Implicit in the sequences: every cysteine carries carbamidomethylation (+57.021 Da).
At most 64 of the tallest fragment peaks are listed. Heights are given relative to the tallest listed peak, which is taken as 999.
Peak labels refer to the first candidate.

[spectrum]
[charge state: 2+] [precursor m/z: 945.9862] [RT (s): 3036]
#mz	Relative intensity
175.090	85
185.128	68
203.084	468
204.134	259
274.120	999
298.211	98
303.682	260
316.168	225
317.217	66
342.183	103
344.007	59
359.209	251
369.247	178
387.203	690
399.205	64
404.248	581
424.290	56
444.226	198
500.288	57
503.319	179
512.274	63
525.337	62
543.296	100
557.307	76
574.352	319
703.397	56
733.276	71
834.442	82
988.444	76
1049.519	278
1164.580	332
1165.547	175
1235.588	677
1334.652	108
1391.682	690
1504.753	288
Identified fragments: y2 +GK = 204.134 | y3 +L = 317.217 | y4 +S = 404.248 | y5 +V = 503.319 | y6 +A = 574.352 | y7 +E = 703.397 | y8 +M = 834.442 | y10 +SQ = 1049.519 | y12 +AD = 1235.588 | y13 +V = 1334.652 | y14 +G = 1391.682 | y15 +L = 1504.753 | b2 +AM = 203.084 | b3 +A = 274.120 | b4 +L = 387.203 | b5 +L = 500.288 | b6 +G = 557.307 | a2 = 175.090 | a4 = 359.209 | AL internal = 185.128 | ALL internal = 298.211 | MAL internal = 316.168
Assignment: AMALLGVADSQMEAVSLGK
Chance of being right: 0.99
Molecular formula: C80H139N21O27S2 | Theoretical neutral mass: 1889.9591 Da | Matched intensity: 79% | Cleavages seen: 14 of 18 | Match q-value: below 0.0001 | From protein: Peptidoglycan-associated lipoprotein (pal, A0A117X2F5) | Position in protein: 126-144

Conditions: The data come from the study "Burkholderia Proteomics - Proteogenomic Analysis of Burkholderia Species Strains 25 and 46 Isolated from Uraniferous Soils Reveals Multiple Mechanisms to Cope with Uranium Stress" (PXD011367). Sample source (organism): Burkholderia sp. H5.7(2011). Sample conditions: strain: SRS-46; genome: SAMN08567954; material: cells; treatment: uranyl nitrate; dose: 1000 µM uranium; time: 1 day; medium: 4 M medium with 0.04% yeast extract. The proteins were cleaved with trypsin. The measurements were made on Q Exactive.